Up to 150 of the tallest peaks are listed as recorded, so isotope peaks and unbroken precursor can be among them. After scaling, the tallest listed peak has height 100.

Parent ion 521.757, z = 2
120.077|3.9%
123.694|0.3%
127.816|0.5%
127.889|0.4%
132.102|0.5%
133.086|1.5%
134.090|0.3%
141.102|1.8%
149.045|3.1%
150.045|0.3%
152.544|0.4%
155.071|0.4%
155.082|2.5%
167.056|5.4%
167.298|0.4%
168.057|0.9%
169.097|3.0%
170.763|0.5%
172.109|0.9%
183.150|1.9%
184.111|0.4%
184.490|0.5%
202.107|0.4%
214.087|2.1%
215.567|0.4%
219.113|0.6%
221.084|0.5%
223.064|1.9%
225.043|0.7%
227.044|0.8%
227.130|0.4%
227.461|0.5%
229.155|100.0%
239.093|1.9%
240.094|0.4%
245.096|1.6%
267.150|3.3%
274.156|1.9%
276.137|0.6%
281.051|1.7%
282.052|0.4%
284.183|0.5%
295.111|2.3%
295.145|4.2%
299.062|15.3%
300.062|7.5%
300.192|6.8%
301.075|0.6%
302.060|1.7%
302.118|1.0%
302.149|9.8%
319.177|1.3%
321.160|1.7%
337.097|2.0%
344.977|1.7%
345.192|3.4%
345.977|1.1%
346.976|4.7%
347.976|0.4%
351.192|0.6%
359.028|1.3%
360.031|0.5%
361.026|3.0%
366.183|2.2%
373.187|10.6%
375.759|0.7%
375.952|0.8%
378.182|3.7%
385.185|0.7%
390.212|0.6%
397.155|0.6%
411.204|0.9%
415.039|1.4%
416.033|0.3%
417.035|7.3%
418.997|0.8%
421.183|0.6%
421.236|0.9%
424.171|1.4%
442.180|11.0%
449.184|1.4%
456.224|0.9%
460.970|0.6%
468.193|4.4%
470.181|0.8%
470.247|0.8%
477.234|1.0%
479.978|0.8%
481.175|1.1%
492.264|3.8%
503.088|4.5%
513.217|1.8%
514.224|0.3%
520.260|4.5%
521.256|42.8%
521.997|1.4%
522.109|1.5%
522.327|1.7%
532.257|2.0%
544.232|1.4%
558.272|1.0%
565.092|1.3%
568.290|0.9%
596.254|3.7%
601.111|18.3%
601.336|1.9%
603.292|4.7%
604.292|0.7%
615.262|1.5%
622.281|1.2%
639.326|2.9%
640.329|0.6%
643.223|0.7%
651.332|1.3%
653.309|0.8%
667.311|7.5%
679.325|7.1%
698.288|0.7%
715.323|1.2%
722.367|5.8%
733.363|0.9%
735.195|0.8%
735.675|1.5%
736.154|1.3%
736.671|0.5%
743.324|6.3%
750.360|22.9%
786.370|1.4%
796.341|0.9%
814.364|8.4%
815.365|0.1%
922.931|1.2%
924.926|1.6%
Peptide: FFM(ox)PGFAPL
Confidence: 98%
Modified residues: oxidation on M3
Chemical formula: C53H71N9O11S
Matched intensity: 49%
Bond coverage: 6 of 8
Precursor neutral mass: 1041.499 Da
Assignments: y1 (132.102) | AP-CO internal (141.102) | PG internal (155.082) | AP internal (169.097) | FA internal (219.113) | y2 (229.155) | M(ox)P internal (245.096) | a2 (267.150) | GFA internal (276.137) | FM(ox) internal (295.111) | b2 (295.145) | y3 (300.192) | M(ox)PG internal (302.118) | PGF internal (302.149) | PGFA internal (373.187) | b3-CH4SO (378.182) | b3-H2O (424.171) | b3 (442.180) | FM(ox)PG internal (449.184) | b5-CH4SO (532.257) | b5 (596.254) | y6 (601.336) | b6-CH4SO (679.325) | a6 (715.323) | b6 (743.324) | b7-CH4SO (750.360) | a7 (786.370) | b7 (814.364) | b7 M+1 (815.365)

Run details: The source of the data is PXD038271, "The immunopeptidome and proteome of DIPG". The specimen is from Homo sapiens. Note that the peptides were measured with no protease digestion.